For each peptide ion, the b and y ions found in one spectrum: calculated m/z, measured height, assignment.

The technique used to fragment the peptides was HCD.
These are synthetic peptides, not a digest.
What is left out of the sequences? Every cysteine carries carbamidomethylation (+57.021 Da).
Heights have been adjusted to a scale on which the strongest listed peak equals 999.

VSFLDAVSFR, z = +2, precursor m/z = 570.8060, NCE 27
175.119 = 30 [y1]; 187.108 = 210 [b2];
322.187 = 30 [y2]; 334.176 = 160 [b3];
404.222 = 20 [y7++]; 409.219 = 230 [y3];
477.756 = 130 [y8++]; 508.288 = 190 [y4];
521.272 = 20 [y9++]; 562.287 = 50 [b5];
579.325 = 290 [y5]; 633.324 = 40 [b6];
694.352 = 999 [y6]; 732.393 = 10 [b7];
807.436 = 509 [y7]; 954.504 = 400 [y8];
1041.536 = 270 [y9]

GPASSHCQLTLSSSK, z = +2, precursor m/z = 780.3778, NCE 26
147.113 = 140 [y1]; 155.081 = 130 [b2];
226.119 = 130 [b3]; 234.145 = 320 [y2];
313.151 = 130 [b4]; 321.177 = 390 [y3];
400.183 = 100 [b5]; 408.209 = 649 [y4];
520.235 = 120 [b10++]; 521.293 = 310 [y5];
537.242 = 320 [b6]; 576.777 = 30 [b11++];
580.790 = 420 [y10++]; 620.293 = 40 [b12++];
622.341 = 370 [y6]; 624.306 = 350 [y11++];
667.822 = 999 [y12++]; 697.272 = 180 [b7];
703.341 = 320 [y13++]; 707.325 = 40 [b14++];
735.425 = 180 [y7]; 751.867 = 340 [y14++];
825.331 = 160 [b8]; 863.483 = 230 [y8];
938.415 = 340 [b9]; 1023.514 = 639 [y9];
1039.463 = 240 [b10]; 1152.547 = 390 [b11];
1160.573 = 500 [y10]; 1239.579 = 230 [b12];
1247.605 = 340 [y11]; 1326.611 = 140 [b13];
1334.637 = 240 [y12]; 1405.674 = 180 [y13];
1413.643 = 120 [b14]

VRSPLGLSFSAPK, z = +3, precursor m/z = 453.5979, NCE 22
147.113 = 20 [y1]; 220.634 = 50 [b4++];
244.166 = 150 [y2]; 256.177 = 10 [b2];
275.155 = 70 [y5++]; 305.687 = 110 [b6++];
315.203 = 60 [y3]; 318.671 = 140 [y6++];
343.209 = 30 [b3]; 362.229 = 210 [b7++];
375.213 = 70 [y7++]; 402.235 = 280 [y4];
403.724 = 20 [y8++]; 405.745 = 110 [b8++];
440.262 = 20 [b4]; 522.795 = 10 [b10++];
549.303 = 360 [y5]; 553.346 = 230 [b5];
610.367 = 729 [b6]; 636.335 = 999 [y6];
723.451 = 250 [b7]; 749.419 = 60 [y7];
806.441 = 290 [y8]; 810.483 = 60 [b8]

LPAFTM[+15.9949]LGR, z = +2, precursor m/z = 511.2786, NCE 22
211.144 = 100 [b2]; 282.181 = 50 [b3];
406.210 = 20 [y7++]; 429.250 = 30 [b4];
454.737 = 999 [y8++]; 492.260 = 20 [y4];
593.308 = 100 [y5]; 740.376 = 100 [y6];
811.413 = 240 [y7]; 908.466 = 70 [y8]

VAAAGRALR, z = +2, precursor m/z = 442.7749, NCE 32
171.113 = 609 [b2]; 175.119 = 999 [y1];
242.150 = 170 [b3]; 288.203 = 70 [y2];
357.722 = 200 [y7++]; 393.241 = 350 [y8++];
643.400 = 90 [y6]; 710.431 = 190 [b8];
714.437 = 200 [y7]; 785.474 = 90 [y8]

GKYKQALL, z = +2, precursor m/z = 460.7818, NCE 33
132.102 = 823 [y1]; 186.124 = 999 [b2];
245.186 = 372 [y2]; 303.174 = 39 [b5++];
338.692 = 333 [b6++]; 349.187 = 274 [b3];
395.235 = 274 [b7++]; 432.271 = 59 [y7++];
444.282 = 98 [y4]; 477.282 = 157 [b4];
572.377 = 294 [y5]; 605.341 = 353 [b5];
676.378 = 979 [b6]; 735.440 = 529 [y6];
789.462 = 450 [b7]

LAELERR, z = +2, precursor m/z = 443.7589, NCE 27
175.119 = 679 [y1]; 185.128 = 619 [b2];
287.177 = 619 [y4++]; 314.171 = 370 [b3];
331.220 = 999 [y2]; 351.698 = 360 [y5++];
387.217 = 519 [y6++]; 427.255 = 130 [b4];
556.298 = 420 [b5]; 573.347 = 170 [y4];
702.389 = 270 [y5]; 712.399 = 420 [b6];
773.426 = 180 [y6]

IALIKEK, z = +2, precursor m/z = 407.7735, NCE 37
147.113 = 160 [y1]; 185.128 = 969 [b2];
276.155 = 659 [y2]; 298.213 = 210 [b3];
315.713 = 60 [y5++]; 351.231 = 30 [y6++];
404.250 = 999 [y3]; 517.334 = 569 [y4];
630.419 = 380 [y5]; 701.456 = 500 [y6]

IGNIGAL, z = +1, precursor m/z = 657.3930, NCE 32
132.102 = 30 [y1]; 171.113 = 110 [b2];
203.139 = 40 [y2]; 260.160 = 30 [y3];
285.156 = 999 [b3]; 373.245 = 60 [y4];
398.240 = 90 [b4]; 455.261 = 50 [b5];
526.298 = 100 [b6]; 544.309 = 10 [y6]

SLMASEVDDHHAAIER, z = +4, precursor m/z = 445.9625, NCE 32
175.119 = 629 [y1]; 201.123 = 619 [b2];
304.162 = 130 [y2]; 332.164 = 120 [b3];
348.693 = 340 [y6++]; 355.169 = 40 [y9+++];
403.201 = 40 [b4]; 417.222 = 679 [y7++];
460.216 = 100 [y12+++]; 474.736 = 300 [y8++];
488.283 = 360 [y4]; 532.249 = 729 [y9++];
559.320 = 959 [y5]; 581.784 = 929 [y10++];
619.276 = 50 [b6]; 646.305 = 280 [y11++];
689.821 = 999 [y12++]; 696.379 = 929 [y6];
725.339 = 699 [y13++]; 833.438 = 220 [y7];
948.465 = 110 [y8]; 1063.492 = 150 [y9];
1162.560 = 40 [y10]

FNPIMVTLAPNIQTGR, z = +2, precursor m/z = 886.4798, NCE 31
175.119 = 30 [y1]; 232.140 = 20 [y2];
262.119 = 370 [b2]; 333.188 = 30 [y3];
359.171 = 130 [b3]; 461.247 = 40 [y4];
472.255 = 140 [b4]; 574.331 = 20 [y5];
603.296 = 80 [b5]; 688.374 = 20 [y6];
702.364 = 50 [b6]; 785.426 = 999 [y7];
803.412 = 20 [b7]; 856.464 = 799 [y8];
969.548 = 370 [y9]; 1070.595 = 799 [y10];
1169.664 = 509 [y11]; 1300.704 = 500 [y12];
1413.788 = 50 [y13]; 1510.841 = 50 [y14]

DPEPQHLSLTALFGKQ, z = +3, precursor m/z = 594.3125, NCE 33
147.076 = 410 [y1]; 213.087 = 609 [b2];
240.134 = 50 [y4++]; 275.171 = 340 [y2];
296.676 = 60 [y5++]; 332.193 = 739 [y3];
342.130 = 559 [b3]; 352.654 = 140 [b6++];
382.719 = 20 [y7++]; 409.196 = 90 [b7++];
452.712 = 230 [b8++]; 479.261 = 999 [y4];
509.254 = 80 [b9++]; 559.777 = 120 [b10++];
567.241 = 70 [b5]; 592.345 = 559 [y5];
595.296 = 110 [b11++]; 607.848 = 220 [y11++];
651.838 = 20 [b12++]; 663.382 = 500 [y6];
671.878 = 20 [y12++]; 704.300 = 200 [b6];
720.404 = 539 [y13++]; 764.430 = 390 [y7];
784.925 = 40 [y14++]; 817.384 = 110 [b7];
877.514 = 120 [y8]; 904.416 = 140 [b8];
964.546 = 260 [y9]; 1017.500 = 90 [b9];
1077.630 = 80 [y10]; 1118.548 = 40 [b10];
1189.585 = 90 [b11]; 1214.689 = 60 [y11];
1302.669 = 20 [b12]